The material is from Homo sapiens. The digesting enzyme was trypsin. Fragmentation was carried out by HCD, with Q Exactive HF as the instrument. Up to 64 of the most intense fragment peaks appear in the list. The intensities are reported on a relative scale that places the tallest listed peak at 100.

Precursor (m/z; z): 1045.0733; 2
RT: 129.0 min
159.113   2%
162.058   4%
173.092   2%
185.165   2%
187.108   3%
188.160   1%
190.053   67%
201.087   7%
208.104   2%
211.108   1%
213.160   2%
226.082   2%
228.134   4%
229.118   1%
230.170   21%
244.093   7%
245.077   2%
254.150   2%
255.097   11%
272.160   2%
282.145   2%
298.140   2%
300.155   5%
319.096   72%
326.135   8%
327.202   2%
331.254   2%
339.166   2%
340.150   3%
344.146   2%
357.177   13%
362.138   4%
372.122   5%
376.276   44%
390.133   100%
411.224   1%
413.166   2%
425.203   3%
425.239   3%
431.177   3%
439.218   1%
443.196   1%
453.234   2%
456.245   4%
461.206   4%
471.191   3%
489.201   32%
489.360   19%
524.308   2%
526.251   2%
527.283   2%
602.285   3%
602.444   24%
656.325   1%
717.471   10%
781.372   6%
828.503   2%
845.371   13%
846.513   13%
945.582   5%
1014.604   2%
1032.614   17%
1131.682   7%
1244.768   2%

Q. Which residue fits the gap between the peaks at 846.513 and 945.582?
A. That is a gap of 99.069, so it matches valine (V) (residue mass 99.068).

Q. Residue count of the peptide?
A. Residue count: 16.

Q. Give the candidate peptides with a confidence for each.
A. (ac)-M(ox)EAVLNELVSVEDLLK(tmt)
Confidence in the match: 99%

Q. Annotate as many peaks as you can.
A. 376.276 (y1), 489.360 (y2), 602.444 (y3), 717.471 (y4), 846.513 (y5), 945.582 (y6), 1032.614 (y7), 1131.682 (y8), 1244.768 (y9), 190.053 (b1), 319.096 (b2), 390.133 (b3), 489.201 (b4), 602.285 (b5), 845.371 (b7), 828.503 (y5-H2O), 1014.604 (y7-H2O), 255.097 (b2-CH4SO), 326.135 (b3-CH4SO), 372.122 (b3-H2O), 425.203 (b4-CH4SO), 471.191 (b4-H2O), 781.372 (b7-CH4SO), 162.058 (a1), 362.138 (a3), 461.206 (a4), 159.113 (int VS-CO), 173.092 (int EA-CO), 185.165 (int VL-CO), 187.108 (int VS), 201.087 (int EA), 211.108 (int VE-H2O), 213.160 (int VL), 226.082 (int NE-H2O), 228.134 (int LN), 229.118 (int VE), 244.093 (int NE), 245.077 (int ED), 282.145 (int EAV-H2O), 300.155 (int EAV), 327.202 (int VLN), 339.166 (int LNE-H2O), 344.146 (int VED), 357.177 (int LNE), 431.177 (int SVED), 456.245 (int VLNE), 230.170 (whole tag)

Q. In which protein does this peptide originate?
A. Mitochondrial fission 1 protein (FIS1, Q9Y3D6), residues 1 to 16.

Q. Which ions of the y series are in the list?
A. y1, y2, y3, y4, y5, y6, y7, y8 and y9.